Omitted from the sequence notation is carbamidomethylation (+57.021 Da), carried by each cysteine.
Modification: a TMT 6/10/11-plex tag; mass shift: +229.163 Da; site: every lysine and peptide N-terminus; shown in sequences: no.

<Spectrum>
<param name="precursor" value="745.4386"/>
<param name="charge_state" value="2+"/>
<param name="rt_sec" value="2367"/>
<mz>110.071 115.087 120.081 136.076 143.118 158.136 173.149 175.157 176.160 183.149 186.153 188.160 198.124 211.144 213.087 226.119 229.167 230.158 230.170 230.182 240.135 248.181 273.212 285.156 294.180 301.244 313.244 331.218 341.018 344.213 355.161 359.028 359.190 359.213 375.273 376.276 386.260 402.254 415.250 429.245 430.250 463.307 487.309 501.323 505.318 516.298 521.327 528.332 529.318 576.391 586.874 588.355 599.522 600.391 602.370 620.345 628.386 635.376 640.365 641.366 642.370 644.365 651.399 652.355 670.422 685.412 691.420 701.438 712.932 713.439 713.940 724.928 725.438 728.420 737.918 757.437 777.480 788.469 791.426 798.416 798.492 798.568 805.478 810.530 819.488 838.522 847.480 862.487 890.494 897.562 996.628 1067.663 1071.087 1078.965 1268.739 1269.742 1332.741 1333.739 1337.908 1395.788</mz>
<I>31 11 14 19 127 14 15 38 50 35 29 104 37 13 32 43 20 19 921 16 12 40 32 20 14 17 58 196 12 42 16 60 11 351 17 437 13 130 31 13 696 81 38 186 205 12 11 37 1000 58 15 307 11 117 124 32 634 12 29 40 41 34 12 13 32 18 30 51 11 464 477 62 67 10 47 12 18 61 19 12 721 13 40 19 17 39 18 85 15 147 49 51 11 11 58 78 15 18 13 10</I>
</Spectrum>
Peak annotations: 376.28: y1 +K, 505.32: y2 +E, 652.36: y3 +M(ox), 862.49: y5 +PI, 359.21: b1 +E, 430.25: b2 +A, 529.32: b3 +V, 628.39: b4 +V, 725.44: b5 +P, 838.52: b6 +I, 487.31: y2-H2O, 588.36: y3-CH4SO, 701.44: y4-CH4SO, 798.49: y5-CH4SO, 897.56: y6-CH4SO, 996.63: y7-CH4SO, 1067.66: y8-CH4SO, 331.22: a1, 402.25: a2, 501.32: a3, 600.39: a4, 810.53: a6, 713.44: p-CH4SO²⁺, 183.15: internal PI-CO, 211.14: internal PI, 230.17: whole tag, 713.94: p-CH4SO²⁺ iso1
Interpretation: EAVVPIM(ox)EK (secure, 99%)
PTMs: oxidation on M7; Precursor error: -0.1 ppm; Matched intensity: 77%; Bond coverage: 8 of 8; Species: Mus musculus; Neutral mass: 1488.863 Da

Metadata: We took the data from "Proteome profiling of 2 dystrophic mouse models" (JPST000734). Organism of origin: Mus musculus. The sample: strain: C57BL/6 background; material: tibialis anterior muscle; health: mixed: healthy and Duchenne muscular dystrophy models; multiplexed genotypes: wild type, mdx, mdx52 (3 mice each); fraction: IEF fraction 50. The digestion used trypsin. These are HCD spectra acquired on Q Exactive.